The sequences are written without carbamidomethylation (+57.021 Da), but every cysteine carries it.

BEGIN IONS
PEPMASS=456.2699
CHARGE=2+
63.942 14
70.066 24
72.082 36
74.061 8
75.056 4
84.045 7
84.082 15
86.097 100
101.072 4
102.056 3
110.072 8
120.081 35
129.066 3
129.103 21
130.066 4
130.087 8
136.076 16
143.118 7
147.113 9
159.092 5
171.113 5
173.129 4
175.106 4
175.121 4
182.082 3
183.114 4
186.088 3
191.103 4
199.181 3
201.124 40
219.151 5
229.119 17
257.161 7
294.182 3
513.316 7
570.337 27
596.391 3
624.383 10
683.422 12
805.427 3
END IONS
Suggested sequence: DLLGPLQR
How sure: 0.70
Observed mass: 910.525 Da
Fragment annotation:
175.12: y1
513.32: y4
257.16: y4++
570.34: y5
683.42: y6
229.12: b2
201.12: a2
143.12: internal LG-CO
171.11: internal LG
70.07: immonium P
84.05: immonium Q-NH3
86.10: immonium L/I
101.07: immonium Q

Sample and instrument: The sample analysed here came from Mus musculus. The sample: strain: NOD; material: pancreatic islets. Peptides were generated by digestion with trypsin. Source instrument: timsTOF. Fragments with a clear isotope pattern were recalculated as singly charged ions.